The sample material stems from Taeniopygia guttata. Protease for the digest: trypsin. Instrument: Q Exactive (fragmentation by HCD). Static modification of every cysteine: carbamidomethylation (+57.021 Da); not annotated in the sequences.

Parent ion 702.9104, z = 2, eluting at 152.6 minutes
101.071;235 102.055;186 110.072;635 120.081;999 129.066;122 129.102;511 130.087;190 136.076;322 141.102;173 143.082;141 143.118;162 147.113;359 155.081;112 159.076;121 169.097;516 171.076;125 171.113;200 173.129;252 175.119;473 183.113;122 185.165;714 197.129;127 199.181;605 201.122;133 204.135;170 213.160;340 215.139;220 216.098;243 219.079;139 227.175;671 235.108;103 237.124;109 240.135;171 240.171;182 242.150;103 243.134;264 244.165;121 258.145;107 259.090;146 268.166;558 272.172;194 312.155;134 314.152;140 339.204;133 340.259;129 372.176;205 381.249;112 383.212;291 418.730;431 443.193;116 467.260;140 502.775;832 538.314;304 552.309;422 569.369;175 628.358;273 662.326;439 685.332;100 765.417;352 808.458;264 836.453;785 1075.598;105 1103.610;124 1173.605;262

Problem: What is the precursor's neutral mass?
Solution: With 1.00728 as the proton mass, (m/z − 1.00728) × 2 = 1403.806 Da.

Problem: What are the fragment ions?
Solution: 569.369 -> y_6; 628.358 -> b_5; 765.417 -> b_6; 383.212 -> b_6^2+; 836.453 -> b_7; 418.730 -> b_7^2+; 467.260 -> b_8^2+; 502.775 -> b_9^2+; 1103.610 -> b_10; 552.309 -> b_10^2+; 171.113 -> y_2-H2O; 808.458 -> a_7; 240.135 -> internal APA; 268.166 -> internal PAV; 339.204 -> internal APAV; 381.249 -> internal PAVL; 110.072 -> imm. H; 120.081 -> imm. F

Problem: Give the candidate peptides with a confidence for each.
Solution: RNPFLHAPAVLGL, 99%

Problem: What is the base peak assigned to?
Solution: Ion imm. F is the peak at m/z 120.081: the immonium ion of phenylalanine.

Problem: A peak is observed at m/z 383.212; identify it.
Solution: The peak at m/z 383.212 comes from b_6^2+, that is, the first 6 residues (RNPFLH), charge 2+.

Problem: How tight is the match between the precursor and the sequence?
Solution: The calculated m/z comes out at 702.9092, for an error of +1.8 ppm.

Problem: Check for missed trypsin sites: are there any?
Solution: Number missed: 1, directly after R1.